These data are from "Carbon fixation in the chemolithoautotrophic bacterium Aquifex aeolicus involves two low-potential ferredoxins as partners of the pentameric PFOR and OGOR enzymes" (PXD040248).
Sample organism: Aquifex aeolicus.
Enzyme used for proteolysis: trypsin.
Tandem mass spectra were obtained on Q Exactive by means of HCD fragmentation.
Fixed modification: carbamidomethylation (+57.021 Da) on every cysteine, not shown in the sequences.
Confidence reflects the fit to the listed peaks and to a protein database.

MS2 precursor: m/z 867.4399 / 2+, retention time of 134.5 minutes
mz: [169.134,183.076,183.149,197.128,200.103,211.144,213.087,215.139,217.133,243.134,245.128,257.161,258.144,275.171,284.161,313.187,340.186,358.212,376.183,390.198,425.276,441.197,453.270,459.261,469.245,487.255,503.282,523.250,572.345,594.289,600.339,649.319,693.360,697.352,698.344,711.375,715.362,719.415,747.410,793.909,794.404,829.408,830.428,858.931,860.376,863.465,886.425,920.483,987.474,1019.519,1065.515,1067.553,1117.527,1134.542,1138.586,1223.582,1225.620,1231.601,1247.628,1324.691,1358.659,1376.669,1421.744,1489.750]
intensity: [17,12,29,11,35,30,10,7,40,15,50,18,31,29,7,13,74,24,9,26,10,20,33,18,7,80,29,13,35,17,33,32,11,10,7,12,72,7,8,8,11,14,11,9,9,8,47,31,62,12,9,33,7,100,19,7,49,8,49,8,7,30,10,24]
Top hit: FPLEIFTGNPDLDQK
Probability: 99%
Other possibilities: none found
Modified residues: none
Formula: C80H120N18O25
Calculated mass: 1732.8672 Da
Mass error: -1.1 ppm
Cleavages seen: 12 of 14
Protein: Membrane protein insertase YidC (yidC, O66561)
Residues: 117-131
Species: Aquifex aeolicus
Observed mass: 1732.865 Da
Residues whose order the peaks leave open: P10-D11, Q14-K15
Fragment annotation: y(2) 275.171; y(3) 390.198; y(4) 503.282; y(6) 715.362; y(7) 829.408; y(8) 886.425; y(9) 987.474; y(10) 1134.542; y(11) 1247.628; y(12) 1376.669; y(13) 1489.750; y(14)++ 793.909; b(2) 245.128; b(3) 358.212; b(4) 487.255; b(5) 600.339; b(6) 747.410; b(9) 1019.519; b(11) 1231.601; y(2)-H2O 257.161; y(2)-NH3 258.144; y(6)-H2O 697.352; y(12)-H2O 1358.659; b(4)-H2O 469.245; a(2) 217.133; a(4) 459.261; a(5) 572.345; a(6) 719.415; precursor-NH3++ 858.931; internal-PL-CO 183.149; internal-PL 211.144; internal-PD 213.087; internal-LE-CO 215.139; internal-LE 243.134; internal-PLE 340.186; internal-PDLD 441.197; internal-PLEI 453.270; y(14)++ iso1 794.404